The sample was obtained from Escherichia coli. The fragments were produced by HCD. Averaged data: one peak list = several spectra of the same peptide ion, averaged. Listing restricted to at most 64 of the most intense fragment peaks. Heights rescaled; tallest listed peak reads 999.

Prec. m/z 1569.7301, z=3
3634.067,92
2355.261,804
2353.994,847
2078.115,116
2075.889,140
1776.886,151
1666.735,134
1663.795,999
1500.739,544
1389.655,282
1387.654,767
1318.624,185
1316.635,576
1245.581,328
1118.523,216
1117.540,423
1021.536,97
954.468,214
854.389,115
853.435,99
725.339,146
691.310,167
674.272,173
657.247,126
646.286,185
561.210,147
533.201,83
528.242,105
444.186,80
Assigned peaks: 725.339 is y6 | 853.435 is y7 | 954.468 is y8 | 1117.540 is y9 | 1245.581 is y10 | 1316.635 is y11 | 1387.654 is y12 | 1500.739 is y13 | 1663.795 is y14 | 1776.886 is y15 | 1318.624 is y23-NH3++ | 444.186 is int(N(+0.98)GDR)
Best candidate: DQN(+0.98)SPLYIGN(+0.98)GDRAETYTGGLKYDANN(+0.98)IYLAAQYTQTYNATR (prob. 25%) / DQNSPLYIGN(+0.98)GDRAETYTGGLKYDAN(+0.98)N(+0.98)IYLAAQYTQTYNATR (prob. 15%) / DQN(+0.98)SPLYIGN(+0.98)GDRAETYTGGLKYDAN(+0.98)NIYLAAQYTQTYNATR (prob. 15%)
The doubt is over which residue is modified.